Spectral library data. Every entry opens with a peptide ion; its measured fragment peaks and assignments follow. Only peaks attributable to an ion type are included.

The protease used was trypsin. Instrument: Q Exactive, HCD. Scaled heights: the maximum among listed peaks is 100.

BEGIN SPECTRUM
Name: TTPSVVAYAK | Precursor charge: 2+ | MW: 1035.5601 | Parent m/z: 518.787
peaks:
72.08:34 imm V;
84.08:43 imm K-NH3;
129.10:60 y1-H2O;
130.09:98 y1-NH3;
136.08:10 imm Y;
147.11:100 y1;
175.11:61 a2;
185.09:24 b2-H2O;
203.10:41 b2;
218.15:19 y2;
417.74:36 y8++;
452.25:22 y4;
551.32:21 y5;
650.38:8 y6;
737.42:43 y7;
834.47:28 y8
END SPECTRUM
Confidence: 99%

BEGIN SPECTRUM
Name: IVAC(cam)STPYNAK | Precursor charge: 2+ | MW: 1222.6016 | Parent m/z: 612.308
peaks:
86.10:80 imm L/I;
87.06:2 imm N;
129.10:10 y1-H2O;
130.09:3 y1-NH3;
133.04:3 imm C(cam);
136.08:14 imm Y;
143.12:3 internal VA-CO;
147.11:7 y1;
171.11:3 internal VA;
185.16:100 a2;
204.08:2 internal AC(cam)-CO;
213.16:49 b2;
218.15:3 y2;
232.07:10 internal AC(cam);
261.12:2 internal PY;
284.20:7 b3;
332.19:9 y3;
375.17:3 internal PYN;
446.20:3 internal PYNA;
470.71:3 y8++;
575.29:3 y5-NH3;
592.31:37 y5;
693.36:12 y6;
780.39:28 y7;
940.42:12 y8;
1011.45:33 y9
END SPECTRUM
Confidence: 99%

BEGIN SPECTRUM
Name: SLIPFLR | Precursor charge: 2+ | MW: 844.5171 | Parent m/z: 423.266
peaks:
60.04:3 a1;
70.07:16 imm P;
86.10:72 imm L/I;
112.09:2 imm R-NH3;
120.08:3 imm F;
158.09:2 y1-NH3;
173.13:100 a2;
175.12:16 y1;
183.15:2 internal IP-CO;
201.12:61 b2;
211.14:1 internal IP;
217.13:5 internal PF-CO;
245.13:4 internal PF;
266.67:24 y4++;
271.18:3 y2-NH3;
288.20:4 y2;
314.21:2 b3;
323.21:2 y5++;
358.21:3 internal IPF;
435.27:9 y3;
515.30:4 y4-NH3;
532.32:53 y4;
645.41:5 y5
END SPECTRUM
Confidence: 99%

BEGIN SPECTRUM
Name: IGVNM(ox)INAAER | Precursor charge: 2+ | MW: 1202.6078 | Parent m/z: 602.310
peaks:
84.04:19 imm E-H2O;
86.10:100 imm L/I;
102.06:7 imm E;
143.12:10 a2;
171.11:42 b2;
175.12:84 y1;
299.17:7 internal INA;
375.20:10 y3;
446.24:24 y4;
467.72:11 y8++;
560.28:83 y5;
673.36:68 y6;
756.40:21 y7-CH4SO;
820.40:20 y7;
934.43:19 y8
END SPECTRUM
Confidence: 99%

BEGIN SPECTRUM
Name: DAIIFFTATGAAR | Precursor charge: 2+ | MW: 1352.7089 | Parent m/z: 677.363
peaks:
120.08:100 imm F;
159.08:16 a2;
175.12:73 y1;
187.07:30 b2;
300.15:75 b3;
413.24:15 b4;
546.30:19 y6;
647.35:33 y7;
794.41:52 y8;
941.49:72 y9;
1054.57:31 y10
END SPECTRUM
Confidence: 99%

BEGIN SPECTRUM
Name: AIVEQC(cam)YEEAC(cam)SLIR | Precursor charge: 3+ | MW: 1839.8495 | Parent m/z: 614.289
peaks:
86.10:100 imm L/I;
101.07:8 imm Q;
102.06:39 imm E;
133.04:17 imm C(cam);
136.08:73 imm Y;
157.13:62 a2;
173.09:6 internal EA-CO;
175.12:40 y1;
185.13:31 b2;
185.16:21 internal IV-CO;
199.18:9 internal LI-CO;
201.09:9 internal EA;
201.12:11 internal SL;
213.16:8 internal IV;
227.18:5 internal LI;
229.12:11 internal VE;
241.08:7 internal EE-H2O;
259.09:6 internal EE;
284.20:9 b3;
288.20:17 y2;
293.11:7 internal YE;
357.18:7 internal VEQ;
401.29:10 y3;
413.24:6 b4;
488.32:36 y4;
648.35:38 y5;
701.33:7 b6;
719.39:28 y6;
848.43:26 y7;
977.47:9 y8
END SPECTRUM
Confidence: 99%